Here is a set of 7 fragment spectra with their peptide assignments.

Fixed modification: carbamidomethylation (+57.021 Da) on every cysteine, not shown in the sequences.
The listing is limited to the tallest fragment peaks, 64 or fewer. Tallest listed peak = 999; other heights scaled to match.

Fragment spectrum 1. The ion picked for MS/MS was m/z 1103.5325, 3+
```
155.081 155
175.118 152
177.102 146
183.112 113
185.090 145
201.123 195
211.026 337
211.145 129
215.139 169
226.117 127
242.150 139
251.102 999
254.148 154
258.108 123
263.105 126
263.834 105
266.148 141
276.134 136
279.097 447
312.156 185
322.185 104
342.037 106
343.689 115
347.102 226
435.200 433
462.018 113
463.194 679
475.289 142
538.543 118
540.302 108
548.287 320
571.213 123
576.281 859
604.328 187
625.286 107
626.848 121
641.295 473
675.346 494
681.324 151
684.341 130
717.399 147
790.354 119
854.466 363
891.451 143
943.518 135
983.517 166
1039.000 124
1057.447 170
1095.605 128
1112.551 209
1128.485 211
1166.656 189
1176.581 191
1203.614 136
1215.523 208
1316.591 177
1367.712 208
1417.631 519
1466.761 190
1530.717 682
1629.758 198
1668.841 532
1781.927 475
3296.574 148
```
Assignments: {"y4": 475.29, "y5 +E": 604.33, "y6 +L": 717.40, "y7 +H": 854.47, "y9 +LQ": 1095.61, "y10 +A": 1166.66, "y12 +NS": 1367.71, "y13 +V": 1466.76, "y15 +SD": 1668.84, "y16 +L": 1781.93, "y16++": 891.45, "y18++ +AI": 983.52, "b2 +DY": 279.10, "b25++": 1417.63, "y12-H2O++": 675.35, "y20-NH3++": 1112.55, "y21-NH3++": 1176.58, "a2": 251.10}
Candidate: DYLSGFQEQCDAILSDVNSALQHLESLQK
Reliability: 0.90
Calculated monoisotopic mass: 3307.5667 Da
Error: +2.7 ppm
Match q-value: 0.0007
Residues whose order the peaks leave open: D1-Y2, L3-D11, A12-I13, S15-D16, N18-S19, L21-Q22, S26-K29

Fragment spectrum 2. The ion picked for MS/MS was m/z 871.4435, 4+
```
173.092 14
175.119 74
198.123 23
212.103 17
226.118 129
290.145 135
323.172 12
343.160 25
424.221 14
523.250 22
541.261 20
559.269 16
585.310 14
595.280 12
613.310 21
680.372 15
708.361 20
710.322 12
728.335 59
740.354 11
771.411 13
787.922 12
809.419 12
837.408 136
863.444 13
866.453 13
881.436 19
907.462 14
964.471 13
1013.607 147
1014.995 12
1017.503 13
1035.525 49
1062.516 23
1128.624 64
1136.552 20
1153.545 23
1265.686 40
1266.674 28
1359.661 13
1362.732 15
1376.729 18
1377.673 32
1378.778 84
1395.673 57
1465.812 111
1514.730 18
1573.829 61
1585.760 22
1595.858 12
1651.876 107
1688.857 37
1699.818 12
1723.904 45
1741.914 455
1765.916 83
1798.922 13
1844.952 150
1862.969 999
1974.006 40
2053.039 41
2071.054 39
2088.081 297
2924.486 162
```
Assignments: {"y1 +R": 175.12, "y2 +D": 290.15, "y6": 771.41, "y12": 1378.78, "y13 +S": 1465.81, "y15 +GE": 1651.88, "y16 +N": 1765.92, "y17 +P": 1862.97, "y19 +PQ": 2088.08, "y28": 2924.49, "b2 +TA": 173.09, "b6": 559.27, "b9 +PPQ": 881.44, "b13": 1153.55, "b15 +LE": 1395.67, "y17-H2O": 1844.95, "y18-NH3": 1974.01, "y19-NH3": 2071.05, "b4-H2O": 343.16, "b6-H2O": 541.26, "b10-H2O": 964.47, "b15-H2O": 1377.67, "b18-H2O": 1699.82, "internal PQ-CO": 198.12, "internal PN": 212.10, "internal PQ": 226.12, "internal PPQ": 323.17, "internal TPPQ": 424.22}
Candidate: TASTPTPPQTGGGLEPQPNGESPQVAVIIRPDDR
Reliability: 0.90
Calculated monoisotopic mass: 3481.7437 Da
Error: +0.3 ppm
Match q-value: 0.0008
Residues whose order the peaks leave open: T1-A2, S3-T6, P7-Q9, T10-G13, L14-E15, P16-Q17, G20-E21, P23-I28, I29-D32

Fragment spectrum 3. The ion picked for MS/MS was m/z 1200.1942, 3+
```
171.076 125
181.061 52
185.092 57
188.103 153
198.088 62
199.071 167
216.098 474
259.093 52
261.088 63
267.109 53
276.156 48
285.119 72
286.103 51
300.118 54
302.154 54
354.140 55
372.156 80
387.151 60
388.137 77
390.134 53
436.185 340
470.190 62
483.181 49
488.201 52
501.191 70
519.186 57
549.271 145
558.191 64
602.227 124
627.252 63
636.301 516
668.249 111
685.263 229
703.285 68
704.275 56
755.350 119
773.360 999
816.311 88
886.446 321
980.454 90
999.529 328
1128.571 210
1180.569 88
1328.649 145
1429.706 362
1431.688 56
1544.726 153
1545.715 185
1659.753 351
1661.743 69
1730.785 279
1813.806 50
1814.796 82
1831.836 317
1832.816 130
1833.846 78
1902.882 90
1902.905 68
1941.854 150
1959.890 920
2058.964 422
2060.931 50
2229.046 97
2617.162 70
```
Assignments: {"y2 +EK": 276.16, "y3 +C": 436.19, "y4 +I": 549.27, "y5 +S": 636.30, "y6 +H": 773.36, "y7 +I": 886.45, "y8 +L": 999.53, "y9 +E": 1128.57, "y11 +EA": 1328.65, "y12 +T": 1429.71, "y13 +D": 1544.73, "y14 +D": 1659.75, "y15 +A": 1730.79, "y16 +T": 1831.84, "y17 +A": 1902.88, "y18 +G": 1959.89, "y18++": 980.45, "y19 +V": 2058.96, "y22++ +MGL": 1180.57, "b2 +NT": 216.10, "y6-H2O": 755.35, "y16-NH3": 1814.80, "b2-H2O": 198.09, "b2-NH3": 199.07, "b3-H2O": 285.12, "b3-NH3": 286.10, "b5-H2O": 501.19, "b7-H2O": 703.29, "b7-NH3": 704.28, "a2": 188.10, "internal EE": 259.09, "internal ME": 261.09, "internal MGL": 302.15, "internal EEE": 388.14, "internal MEE": 390.13}
Candidate: NTSSETTMEEEMGLVGATADDTEAELIHSICEK
Reliability: 0.99
Calculated monoisotopic mass: 3597.5644 Da
Error: -1.0 ppm
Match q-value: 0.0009
Protein: Condensin complex subunit 1 (Ncapd2, A0A9J7GFE8)
Residues whose order the peaks leave open: N1-T2, S3-E11, M12-L14, E23-A24, E32-K33

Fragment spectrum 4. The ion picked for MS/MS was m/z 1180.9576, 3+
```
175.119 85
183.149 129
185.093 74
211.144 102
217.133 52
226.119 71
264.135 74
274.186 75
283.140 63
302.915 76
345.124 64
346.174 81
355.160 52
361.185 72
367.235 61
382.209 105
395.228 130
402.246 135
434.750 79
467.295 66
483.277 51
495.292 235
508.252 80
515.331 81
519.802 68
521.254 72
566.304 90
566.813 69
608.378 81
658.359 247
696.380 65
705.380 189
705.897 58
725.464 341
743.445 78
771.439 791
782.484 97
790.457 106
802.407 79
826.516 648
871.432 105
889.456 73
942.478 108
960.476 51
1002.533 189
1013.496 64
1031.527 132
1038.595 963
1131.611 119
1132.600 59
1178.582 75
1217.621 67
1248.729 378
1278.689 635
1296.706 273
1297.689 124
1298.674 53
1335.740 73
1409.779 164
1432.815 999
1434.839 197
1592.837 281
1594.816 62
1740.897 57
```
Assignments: {"y1 +R": 175.12, "y2 +V": 274.19, "y3 +Q": 402.25, "y4 +L": 515.33, "y6 +PL": 725.46, "y7 +T": 826.52, "y9 +PD": 1038.60, "y9++": 519.80, "y11 +PL": 1248.73, "y13 +PS": 1432.82, "y14 +C": 1592.84, "b2 +LP": 211.14, "b6": 495.29, "b7 +L": 608.38, "b8 +Y": 771.44, "b13": 1296.71, "b14 +L": 1409.78, "b12-H2O": 1131.61, "b13-H2O": 1278.69, "a2": 183.15, "a6": 467.30, "a8": 743.45, "internal PS": 185.09, "internal PAG": 226.12, "internal PAGG": 283.14, "internal CPS": 345.12, "internal PAGGV": 382.21, "internal PSPL": 395.23}
Candidate: LPAGGVLYPPPSFLYSAAFCPSPLPDTPLLQVR
Reliability: 0.99
Calculated monoisotopic mass: 3539.8527 Da
Error: -0.5 ppm
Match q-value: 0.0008
Residues whose order the peaks leave open: L1-P2, A3-V6, P9-F13, Y15-F19, P21-S22, P23-L24, P25-D26, P28-L29

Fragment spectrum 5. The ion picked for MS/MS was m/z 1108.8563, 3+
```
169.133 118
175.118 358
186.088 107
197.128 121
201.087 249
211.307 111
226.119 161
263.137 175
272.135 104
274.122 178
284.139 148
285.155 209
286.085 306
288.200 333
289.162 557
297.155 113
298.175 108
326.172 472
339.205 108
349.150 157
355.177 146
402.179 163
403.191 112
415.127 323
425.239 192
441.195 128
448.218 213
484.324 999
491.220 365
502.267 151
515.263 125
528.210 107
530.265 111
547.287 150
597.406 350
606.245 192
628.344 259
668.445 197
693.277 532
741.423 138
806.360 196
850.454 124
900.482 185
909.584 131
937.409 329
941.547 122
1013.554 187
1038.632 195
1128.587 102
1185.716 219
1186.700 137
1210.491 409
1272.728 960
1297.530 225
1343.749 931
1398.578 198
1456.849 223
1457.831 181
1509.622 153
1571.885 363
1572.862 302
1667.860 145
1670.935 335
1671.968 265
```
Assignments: {"y1 +R": 175.12, "y2 +N": 289.16, "y4 +SD": 491.22, "y5 +D": 606.25, "y6 +S": 693.28, "y7 +L": 806.36, "y8 +M": 937.41, "y11 +GTD": 1210.49, "y12 +S": 1297.53, "y13 +T": 1398.58, "b2 +LC": 274.12, "b4 +LQ": 515.26, "b5 +L": 628.34, "b6 +I": 741.42, "y2-NH3": 272.14, "y14-H2O": 1509.62, "internal PLD": 326.17, "internal CLQ": 402.18, "internal PLDV": 425.24}
Candidate: LCLQLIASETPLDVLMETSGTDMLSDSDNR
Reliability: 0.90
Calculated monoisotopic mass: 3323.5571 Da
Error: -3.0 ppm
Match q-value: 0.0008
Residues whose order the peaks leave open: L1-C2, L3-Q4, A7-E17, G20-D22, S27-D28

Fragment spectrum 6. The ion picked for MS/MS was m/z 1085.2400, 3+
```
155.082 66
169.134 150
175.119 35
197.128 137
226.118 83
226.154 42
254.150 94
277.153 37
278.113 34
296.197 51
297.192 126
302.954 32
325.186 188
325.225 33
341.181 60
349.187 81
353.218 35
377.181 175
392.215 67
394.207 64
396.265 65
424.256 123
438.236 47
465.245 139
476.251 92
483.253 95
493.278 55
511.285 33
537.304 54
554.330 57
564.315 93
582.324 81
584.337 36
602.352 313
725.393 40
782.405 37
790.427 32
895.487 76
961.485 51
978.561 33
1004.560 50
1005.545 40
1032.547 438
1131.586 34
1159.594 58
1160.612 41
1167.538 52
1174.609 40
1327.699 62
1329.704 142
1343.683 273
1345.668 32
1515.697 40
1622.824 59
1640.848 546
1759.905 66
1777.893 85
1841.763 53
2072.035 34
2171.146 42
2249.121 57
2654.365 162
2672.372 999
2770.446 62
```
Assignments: {"y4": 392.22, "y6 +PL": 602.35, "y8 +ST": 790.43, "y10 +GN": 961.49, "y12 +PT": 1159.59, "y14 +PS": 1343.68, "y17 +PSL": 1640.85, "y18 +H": 1777.89, "y23": 2249.12, "y24++ +V": 1174.61, "y28": 2672.37, "y33+++": 1032.55, "b6": 483.25, "b7 +V": 582.32, "b22++": 1004.56, "y6-H2O": 584.34, "y17-H2O": 1622.82, "y18-H2O": 1759.91, "y28-H2O": 2654.37, "y28-H2O++": 1327.70, "b6-H2O": 465.25, "b7-H2O": 564.32, "a7": 554.33, "internal GP": 155.08, "internal PV-CO": 169.13, "internal PV": 197.13, "internal AGP": 226.12, "internal GPV": 254.15, "internal PVV": 296.20, "internal AGPV": 325.19, "internal GPVV": 353.22, "internal PGAVV": 424.26}
Candidate: ASAGPVVPGAVVTAEGLHPSLPSPTGNSTPLGTSK
Reliability: 0.90
Calculated monoisotopic mass: 3252.6990 Da
Error: -0.3 ppm
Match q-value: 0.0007
Residues whose order the peaks leave open: A1-S2, A3-V6, P8-V11, T13-L17, P19-L21, P24-T25, G26-N27, S28-T29, P30-L31, G32-K35

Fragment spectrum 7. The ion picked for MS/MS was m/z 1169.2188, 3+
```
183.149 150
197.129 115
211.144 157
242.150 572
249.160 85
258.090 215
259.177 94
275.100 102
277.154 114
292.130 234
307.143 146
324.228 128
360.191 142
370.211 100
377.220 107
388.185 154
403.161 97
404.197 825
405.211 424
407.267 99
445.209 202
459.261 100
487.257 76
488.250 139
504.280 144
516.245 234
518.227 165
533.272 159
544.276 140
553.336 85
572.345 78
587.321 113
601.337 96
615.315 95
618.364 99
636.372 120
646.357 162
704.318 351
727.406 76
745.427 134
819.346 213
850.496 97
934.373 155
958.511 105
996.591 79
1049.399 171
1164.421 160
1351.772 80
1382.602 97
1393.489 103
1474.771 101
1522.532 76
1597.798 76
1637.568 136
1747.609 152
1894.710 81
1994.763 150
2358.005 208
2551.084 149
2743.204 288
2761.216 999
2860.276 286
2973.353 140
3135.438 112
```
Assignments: {"y2 +CK": 307.14, "y3 +P": 404.20, "y5 +WN": 704.32, "y6 +D": 819.35, "y7 +D": 934.37, "y8 +D": 1049.40, "y9 +D": 1164.42, "y11 +ND": 1393.49, "y12 +E": 1522.53, "y13 +D": 1637.57, "y16 +TKQ": 1994.76, "y21": 2551.08, "y23 +PI": 2761.22, "y24 +V": 2860.28, "y25 +L": 2973.35, "b3 +GAL": 242.15, "b4 +Q": 370.21, "b5 +Y": 533.27, "b6 +L": 646.36, "b7 +V": 745.43, "y14-H2O": 1747.61, "y23-H2O": 2743.20, "b5-NH3": 516.25, "b7-H2O": 727.41, "a6": 618.36, "internal PI-CO": 183.15, "internal VP": 197.13, "internal PI": 211.14, "internal YL-CO": 249.16, "internal PC": 258.09, "internal YL": 277.15, "internal QY": 292.13, "internal PIL": 324.23, "internal LQY": 405.21, "internal QYLV": 504.28, "internal PILTQ": 553.34}
Candidate: GALQYLVPILTQTLTKQDENDDDDDWNPCK
Reliability: 0.99
Calculated monoisotopic mass: 3504.6355 Da
Error: -0.3 ppm
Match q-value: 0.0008
Residues whose order the peaks leave open: G1-L3, P8-I9, L10-L14, T15-Q17, N20-D21, W26-N27, C29-K30

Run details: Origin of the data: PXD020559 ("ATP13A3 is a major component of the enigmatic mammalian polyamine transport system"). The analysed material came from Cricetulus griseus. The study asks why mutant Chinese hamster ovary cells (CHO-MG) take up less polyamine and resist the polyamine synthesis inhibitor MGBG. Label-free membrane proteomics compared four biological replicates each of wild-type CHO and CHO-MG cells, alongside genome sequencing and knockdown or complementation of ATP13A3. The protease here was trypsin. Tandem mass spectra were obtained on Q Exactive HF. Fragment peaks have been charge-reduced to 1+ wherever their charge could be determined.